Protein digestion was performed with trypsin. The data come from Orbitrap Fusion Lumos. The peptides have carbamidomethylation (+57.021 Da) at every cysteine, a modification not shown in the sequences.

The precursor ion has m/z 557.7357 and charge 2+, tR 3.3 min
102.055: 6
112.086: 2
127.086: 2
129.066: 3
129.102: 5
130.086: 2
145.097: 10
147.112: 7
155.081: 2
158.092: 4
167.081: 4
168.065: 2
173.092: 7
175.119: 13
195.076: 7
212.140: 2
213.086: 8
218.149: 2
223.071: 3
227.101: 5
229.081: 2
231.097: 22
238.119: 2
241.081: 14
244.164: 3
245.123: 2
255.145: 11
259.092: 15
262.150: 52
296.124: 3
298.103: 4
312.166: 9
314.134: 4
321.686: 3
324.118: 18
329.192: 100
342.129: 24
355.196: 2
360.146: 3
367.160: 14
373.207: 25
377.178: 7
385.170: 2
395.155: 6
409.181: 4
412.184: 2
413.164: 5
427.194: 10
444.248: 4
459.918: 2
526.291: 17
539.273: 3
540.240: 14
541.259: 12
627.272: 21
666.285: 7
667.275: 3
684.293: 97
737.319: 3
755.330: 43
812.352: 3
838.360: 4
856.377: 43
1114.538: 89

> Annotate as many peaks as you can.
102.06: a1 | 112.09: immonium R-NH3 | 129.07: int. AG | 145.10: int. TA-CO | 155.08: int. TA-H2O | 158.09: y1-NH3 | 173.09: int. TA | 175.12: y1 | 231.10: a2 | 241.08: b2-H2O | 245.12: y2-NH3 | 259.09: b2 | 262.15: y2 | 342.13: b3-H2O | 377.18: y3 | 413.16: b4-H2O | 540.24: y4 | 627.27: y5 | 666.29: y6-H2O | 684.29: y6 | 737.32: y7-H2O | 755.33: y7 | 838.36: y8-H2O | 856.38: y8

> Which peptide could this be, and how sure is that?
{"EETAGSYDSR": "99%"}

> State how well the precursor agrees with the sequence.
Taking 557.7360 as the calculated m/z, the error equals -0.5 ppm.

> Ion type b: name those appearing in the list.
b2.